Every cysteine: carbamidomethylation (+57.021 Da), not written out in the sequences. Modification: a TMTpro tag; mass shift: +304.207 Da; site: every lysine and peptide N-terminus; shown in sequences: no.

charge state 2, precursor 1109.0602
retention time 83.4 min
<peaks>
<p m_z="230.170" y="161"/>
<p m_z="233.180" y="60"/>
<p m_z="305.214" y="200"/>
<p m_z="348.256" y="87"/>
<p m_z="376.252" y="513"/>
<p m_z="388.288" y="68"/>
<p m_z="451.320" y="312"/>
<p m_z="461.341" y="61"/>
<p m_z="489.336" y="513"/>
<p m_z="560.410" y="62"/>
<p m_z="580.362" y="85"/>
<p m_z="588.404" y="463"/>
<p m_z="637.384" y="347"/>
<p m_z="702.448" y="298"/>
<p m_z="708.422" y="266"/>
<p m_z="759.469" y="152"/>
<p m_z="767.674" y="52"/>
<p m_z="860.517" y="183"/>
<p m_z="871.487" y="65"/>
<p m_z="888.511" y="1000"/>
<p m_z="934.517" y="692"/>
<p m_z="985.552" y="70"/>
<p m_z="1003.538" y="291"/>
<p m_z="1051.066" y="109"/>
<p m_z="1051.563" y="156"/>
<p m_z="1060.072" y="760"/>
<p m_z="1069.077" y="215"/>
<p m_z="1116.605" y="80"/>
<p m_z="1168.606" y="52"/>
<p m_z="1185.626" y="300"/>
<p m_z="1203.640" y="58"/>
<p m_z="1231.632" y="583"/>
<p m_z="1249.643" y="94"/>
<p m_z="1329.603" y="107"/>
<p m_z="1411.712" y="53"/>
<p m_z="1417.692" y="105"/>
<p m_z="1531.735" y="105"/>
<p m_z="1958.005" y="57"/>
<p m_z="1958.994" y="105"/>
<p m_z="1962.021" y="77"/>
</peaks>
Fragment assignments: {"y1": 451.320, "y2": 580.362, "y3": 637.384, "y4": 708.422, "y6": 934.517, "y9": 1329.603, "b1": 376.252, "b2": 489.336, "b3": 588.404, "b4": 702.448, "b5": 759.469, "b6": 888.511, "b8": 1116.605, "y7-H3PO4": 1003.538, "y9-H3PO4": 1231.632, "y11-H3PO4": 1417.692, "y12-H3PO4": 1531.735, "b6-NH3": 871.487, "b9-H3PO4": 1185.626, "b11-H3PO4": 1411.712, "a1": 348.256, "a2": 461.341, "a3": 560.410, "a6": 860.517, "prec-H3PO4(2+)": 1060.072, "whole tag": 305.214}
Possible sequences:
  ALVNGEPMS[Phospho]PEAGEK [almost certain, 99%]
Modifications: phosphorylation on S9 | Formula: C80[13C]14H156N19[15N]4O33PS | Intensity explained: 85% | Protein: Serine/threonine-protein kinase LMTK3 (Lmtk3, Q5XJV6) | Protein's organism: Mus musculus | Observed mass: 2216.106 Da

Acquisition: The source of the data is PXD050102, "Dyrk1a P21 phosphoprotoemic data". The analysed material came from Mus musculus. Cleavage enzyme: trypsin. Instrument: Orbitrap Fusion, HCD.